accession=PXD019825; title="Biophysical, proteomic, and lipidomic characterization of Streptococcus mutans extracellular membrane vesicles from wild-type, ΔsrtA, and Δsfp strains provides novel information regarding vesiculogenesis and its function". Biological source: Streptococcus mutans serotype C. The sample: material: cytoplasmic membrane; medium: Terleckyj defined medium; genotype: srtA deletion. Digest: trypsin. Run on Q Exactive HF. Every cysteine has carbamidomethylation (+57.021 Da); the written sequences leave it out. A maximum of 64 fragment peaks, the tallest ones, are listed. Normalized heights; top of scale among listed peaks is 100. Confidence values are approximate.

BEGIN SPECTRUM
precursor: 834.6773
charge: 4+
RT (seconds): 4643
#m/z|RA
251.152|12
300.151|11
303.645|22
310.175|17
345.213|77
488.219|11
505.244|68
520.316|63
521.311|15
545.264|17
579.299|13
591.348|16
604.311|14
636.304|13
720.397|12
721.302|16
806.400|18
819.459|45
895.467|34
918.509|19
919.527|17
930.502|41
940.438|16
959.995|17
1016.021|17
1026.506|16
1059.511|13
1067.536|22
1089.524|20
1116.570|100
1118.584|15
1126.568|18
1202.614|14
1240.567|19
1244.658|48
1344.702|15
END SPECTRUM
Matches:
1. TKHIHWDGNLSQEGFEIVKGEGGVIVCPTK [high, 90%]
PTMs: only the fixed ones
Theoretical neutral mass: 3334.6768 Da
Mass error: +1.0 ppm
Intensity explained: 57%
Observed mass: 3334.680 Da
Peak labels: y3 (345.21); y4 (505.24); y5 (604.31); y9 (930.50); y11 (1116.57); y12 (1244.66); y17(2+) (895.47); y18(2+) (960.00); y20(2+) (1067.54); b9 (1089.52); b9(2+) (545.26); b10 (1202.61); b16(2+) (940.44); y4-NH3 (488.22); y14-NH3(2+) (720.40); internal-HI (251.15)